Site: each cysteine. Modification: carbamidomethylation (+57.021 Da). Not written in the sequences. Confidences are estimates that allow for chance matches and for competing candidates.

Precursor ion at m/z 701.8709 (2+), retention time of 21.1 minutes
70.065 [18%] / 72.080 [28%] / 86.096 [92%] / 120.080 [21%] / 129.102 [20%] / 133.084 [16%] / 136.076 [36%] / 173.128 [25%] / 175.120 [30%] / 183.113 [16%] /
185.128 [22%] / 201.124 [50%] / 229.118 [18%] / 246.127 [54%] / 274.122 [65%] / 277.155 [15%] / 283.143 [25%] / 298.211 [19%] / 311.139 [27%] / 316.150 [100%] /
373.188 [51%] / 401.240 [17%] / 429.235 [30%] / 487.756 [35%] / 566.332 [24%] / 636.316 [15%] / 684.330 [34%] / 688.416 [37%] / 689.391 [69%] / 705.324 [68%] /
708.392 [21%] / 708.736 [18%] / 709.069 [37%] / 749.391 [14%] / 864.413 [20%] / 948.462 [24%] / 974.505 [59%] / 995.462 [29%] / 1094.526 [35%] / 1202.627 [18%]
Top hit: SIDLPIQSTLCR
Assignment confidence: 90%
Mass error: -1.0 ppm
Bonds covered: 5 of 11
Neutral mass: 1401.727 Da
Stretches of unproven order: S1-I2, P5-Q7, S8-C11
Assignments:
* 70.07 = P immonium
* 86.10 = L/I immonium
* 173.13 = a2
* 175.12 = y1
* 183.11 = b2-H2O
* 201.12 = b2
* 316.15 = b3
* 401.24 = a4
* 429.24 = b4
* 487.76 = y8²⁺
* 636.32 = y5
* 974.51 = y8
* 1202.63 = y10

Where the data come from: The sample material stems from Equus caballus. Digested with trypsin. Fragment ions were generated by CID.